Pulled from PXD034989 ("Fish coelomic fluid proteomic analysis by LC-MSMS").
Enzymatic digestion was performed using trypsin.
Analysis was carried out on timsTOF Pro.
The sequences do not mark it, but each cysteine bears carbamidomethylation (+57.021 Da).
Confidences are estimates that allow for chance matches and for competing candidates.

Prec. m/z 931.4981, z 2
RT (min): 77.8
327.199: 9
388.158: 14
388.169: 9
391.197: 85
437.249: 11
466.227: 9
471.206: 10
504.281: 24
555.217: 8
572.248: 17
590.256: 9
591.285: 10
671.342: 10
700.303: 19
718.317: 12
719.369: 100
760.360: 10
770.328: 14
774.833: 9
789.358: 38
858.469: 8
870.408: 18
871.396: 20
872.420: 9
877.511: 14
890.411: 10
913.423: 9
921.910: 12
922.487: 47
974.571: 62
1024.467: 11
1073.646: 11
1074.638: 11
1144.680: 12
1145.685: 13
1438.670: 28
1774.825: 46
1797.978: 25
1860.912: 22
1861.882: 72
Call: MGAQTTQAVPFIIIPM[Oxidation]K
How sure: 99%
Lower-ranked matches: none close
PTMs: oxidation on M16; Chemical formula: C84H140N20O23S2; Precursor error: -1.4 ppm; Explained intensity: 48%; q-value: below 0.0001; Observed mass: 1860.982 Da
Annotation:
391.197,y3
504.281,y4
877.511,y7
974.571,y8
1073.646,y9
1144.680,y10
388.169,b4
590.256,b6
718.317,b7
789.358,b8
327.199,y3-CH4SO
471.206,b5-H2O
572.248,b6-H2O
700.303,b7-H2O
870.408,b9-H2O
871.396,b9-NH3
922.487,prec-H2O^2
1145.685,y10 iso1